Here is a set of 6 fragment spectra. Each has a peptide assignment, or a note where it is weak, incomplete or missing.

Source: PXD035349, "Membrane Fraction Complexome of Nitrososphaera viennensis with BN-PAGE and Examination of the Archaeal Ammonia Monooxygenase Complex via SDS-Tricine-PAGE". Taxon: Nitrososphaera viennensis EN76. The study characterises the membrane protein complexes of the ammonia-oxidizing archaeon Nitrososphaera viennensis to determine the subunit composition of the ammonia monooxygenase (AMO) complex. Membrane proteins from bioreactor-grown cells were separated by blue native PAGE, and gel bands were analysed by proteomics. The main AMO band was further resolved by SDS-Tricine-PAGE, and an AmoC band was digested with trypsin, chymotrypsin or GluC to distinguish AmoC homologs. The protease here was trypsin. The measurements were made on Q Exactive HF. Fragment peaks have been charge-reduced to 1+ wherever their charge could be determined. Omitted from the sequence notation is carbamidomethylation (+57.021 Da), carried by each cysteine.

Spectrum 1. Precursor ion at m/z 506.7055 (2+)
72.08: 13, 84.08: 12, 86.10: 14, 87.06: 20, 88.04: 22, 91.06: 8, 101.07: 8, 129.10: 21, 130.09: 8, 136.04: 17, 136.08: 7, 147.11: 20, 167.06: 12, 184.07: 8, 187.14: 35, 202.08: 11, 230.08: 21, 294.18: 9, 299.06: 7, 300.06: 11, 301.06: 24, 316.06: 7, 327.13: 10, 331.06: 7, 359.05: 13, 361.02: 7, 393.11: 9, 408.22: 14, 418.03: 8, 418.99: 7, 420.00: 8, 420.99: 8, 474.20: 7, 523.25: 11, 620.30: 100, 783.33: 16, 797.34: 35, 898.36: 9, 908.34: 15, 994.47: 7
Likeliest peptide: NDM[Dioxidation]PDNFK
How sure: 90%
PTMs: dioxidation on M3 | Error: -0.3 ppm | Taxon: Nitrososphaera viennensis
Fragment annotation: 620.30 [y5+] | 88.04 [immonium D] | 129.10 [y1-H2O+] | 230.08 [b2+] | 87.06 [a1+] | 147.11 [y1+] | 783.33 [y6+] | 408.22 [y3+] | 84.08 [immonium K-NH3] | 202.08 [a2+] | 523.25 [y4+] | 327.13 [int(PDN)] | 393.11 [b3+] | 898.36 [y7+] | 294.18 [y2+] | 130.09 [y1-NH3+] | 474.20 [int(PDNF)]

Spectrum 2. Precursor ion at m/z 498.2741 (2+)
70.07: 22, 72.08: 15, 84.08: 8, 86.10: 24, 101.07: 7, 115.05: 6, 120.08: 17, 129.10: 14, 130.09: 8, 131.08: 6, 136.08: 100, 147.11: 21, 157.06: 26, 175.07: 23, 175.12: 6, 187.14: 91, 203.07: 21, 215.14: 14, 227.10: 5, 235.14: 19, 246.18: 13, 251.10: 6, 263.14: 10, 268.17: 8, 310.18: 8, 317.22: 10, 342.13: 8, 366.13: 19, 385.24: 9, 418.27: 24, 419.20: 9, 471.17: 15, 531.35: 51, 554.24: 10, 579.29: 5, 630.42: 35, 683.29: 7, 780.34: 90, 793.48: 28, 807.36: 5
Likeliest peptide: SYN[Deamidated]VIALSK
How sure: 99%
PTMs: deamidation on N3 | Error: +0.1 ppm | Taxon: Nitrososphaera viennensis
Fragment annotation: 136.08 [immonium Y] | 531.35 [y5+] | 630.42 [y6+] | 86.10 [immonium L/I] | 418.27 [y4+] | 147.11 [y1+] | 366.13 [b3+] | 72.08 [immonium V] | 129.10 [y1-H2O+] | 385.24 [int(IALS)] | 84.08 [immonium K-NH3] | 130.09 [y1-NH3+] | 251.10 [b2+]

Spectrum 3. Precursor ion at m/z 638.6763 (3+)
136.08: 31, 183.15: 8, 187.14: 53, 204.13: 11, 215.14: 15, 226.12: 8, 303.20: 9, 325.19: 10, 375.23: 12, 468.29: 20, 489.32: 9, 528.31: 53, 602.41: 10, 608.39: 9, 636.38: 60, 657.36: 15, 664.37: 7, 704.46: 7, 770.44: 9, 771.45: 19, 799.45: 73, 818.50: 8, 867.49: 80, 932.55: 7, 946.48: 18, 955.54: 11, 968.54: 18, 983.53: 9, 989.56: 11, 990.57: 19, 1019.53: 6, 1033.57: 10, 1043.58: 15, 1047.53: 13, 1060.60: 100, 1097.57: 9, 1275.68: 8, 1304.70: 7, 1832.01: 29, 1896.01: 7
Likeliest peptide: RPTLPAYM[Oxidation]TPIEPQVGK
How sure: 99%
PTMs: oxidation on M8 | Error: -0.5 ppm | Taxon: Nitrososphaera viennensis
Fragment annotation: 867.49 [y8+] | 799.45 [b7+] | 636.38 [b6+] | 187.14 [int(TL-CO)] | 528.31 [y5+] | 136.08 [immonium Y] | 468.29 [b4+] | 771.45 [a7+] | 968.54 [y9+] | 946.48 [b8+] | 215.14 [int(TL)] | 657.36 [y6+] | 1047.53 [b9+] | 204.13 [y2+] | 325.19 [int(PQV)] | 608.39 [a6+] | 770.44 [y7+] | 303.20 [y3+] | 1097.57 [y10-H2O+] | 983.53 [b9-CH4SO+] | 226.12 [int(PQ)] | 664.37 [int(PIEPQV)] | 1019.53 [a9+]

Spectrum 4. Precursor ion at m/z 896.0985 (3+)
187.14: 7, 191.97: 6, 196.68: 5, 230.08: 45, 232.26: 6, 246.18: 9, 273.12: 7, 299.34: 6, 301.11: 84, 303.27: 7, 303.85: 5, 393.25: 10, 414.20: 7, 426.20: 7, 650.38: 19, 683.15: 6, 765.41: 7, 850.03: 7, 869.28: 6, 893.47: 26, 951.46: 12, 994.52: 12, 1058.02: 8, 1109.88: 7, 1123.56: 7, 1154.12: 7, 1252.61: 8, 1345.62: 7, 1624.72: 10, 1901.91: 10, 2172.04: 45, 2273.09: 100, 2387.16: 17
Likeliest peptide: NDAITGGGVLTINDAEETGADTGVFVK plus a sodium ion in place of a proton (+21.982 Da), site not determined
How sure: 90%
Taxon: Nitrososphaera viennensis
Fragment annotation: 2273.09 [y23+] | 301.11 [b3+] | 230.08 [b2+] | 2172.04 [y22+] | 893.47 [y9+] | 650.38 [y6+] | 994.52 [y10+] | 951.46 [y18++] | 1901.91 [y18+] | 393.25 [y3+] | 246.18 [y2+] | 1252.61 [y12+] | 1058.02 [y21++] | 765.41 [y7+] | 414.20 [b4+] | 1123.56 [y11+] | 273.12 [a3+]

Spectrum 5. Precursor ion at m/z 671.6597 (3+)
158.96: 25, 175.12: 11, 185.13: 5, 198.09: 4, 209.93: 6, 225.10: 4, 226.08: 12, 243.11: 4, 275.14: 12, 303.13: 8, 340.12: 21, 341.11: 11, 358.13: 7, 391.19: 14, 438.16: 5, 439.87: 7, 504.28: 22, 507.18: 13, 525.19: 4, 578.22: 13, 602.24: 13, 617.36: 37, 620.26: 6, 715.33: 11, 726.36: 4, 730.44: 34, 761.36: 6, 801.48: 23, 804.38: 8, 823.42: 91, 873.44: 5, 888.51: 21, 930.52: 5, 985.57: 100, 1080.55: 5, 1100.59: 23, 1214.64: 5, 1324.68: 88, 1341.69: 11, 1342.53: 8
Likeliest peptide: [Delta:H(2)C(2)]-EFSETLAEGTVPAQAGSHR
How sure: 35%
Fragment annotation: 823.42 [y8+] | 602.24 [b5-H2O+] | 275.14 [a2+] | 715.33 [b6-H2O+] | 175.12 [y1+] | 804.38 [b7+] | 303.13 [b2+] | 620.26 [b5+] | 1080.55 [y11+] | 726.36 [y7+]

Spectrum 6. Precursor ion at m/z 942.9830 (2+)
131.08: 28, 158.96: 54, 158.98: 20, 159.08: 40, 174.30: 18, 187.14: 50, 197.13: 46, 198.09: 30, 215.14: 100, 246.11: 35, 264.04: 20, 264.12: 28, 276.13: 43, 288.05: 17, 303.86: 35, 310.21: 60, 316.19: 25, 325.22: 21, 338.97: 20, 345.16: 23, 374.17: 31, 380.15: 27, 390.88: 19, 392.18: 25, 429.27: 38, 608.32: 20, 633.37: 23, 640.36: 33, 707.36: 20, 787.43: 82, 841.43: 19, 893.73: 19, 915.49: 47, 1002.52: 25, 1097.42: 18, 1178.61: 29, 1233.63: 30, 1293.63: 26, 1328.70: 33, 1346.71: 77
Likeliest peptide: LTLTYDPVKDSLFQSAS
How sure: 99%
PTMs: none | Error: -0.1 ppm | Taxon: Nitrososphaera viennensis
Fragment annotation: 215.14 [b2+] | 1346.71 [b12+] | 310.21 [b3-H2O+] | 187.14 [a2+] | 197.13 [b2-H2O+] | 276.13 [int(FQ)] | 159.08 [y2-H2O+] | 429.27 [b4+] | 246.11 [y3-H2O+] | 640.36 [int(PVKDSL)] | 1328.70 [b12-H2O+] | 374.17 [y4-H2O+] | 1233.63 [b11+] | 1178.61 [y11+] | 264.12 [y3+] | 380.15 [int(TYD)] | 1293.63 [y12+] | 316.19 [int(TLT)] | 392.18 [y4+] | 325.22 [int(PVK)] | 608.32 [b11-H2O++] | 707.36 [b6+]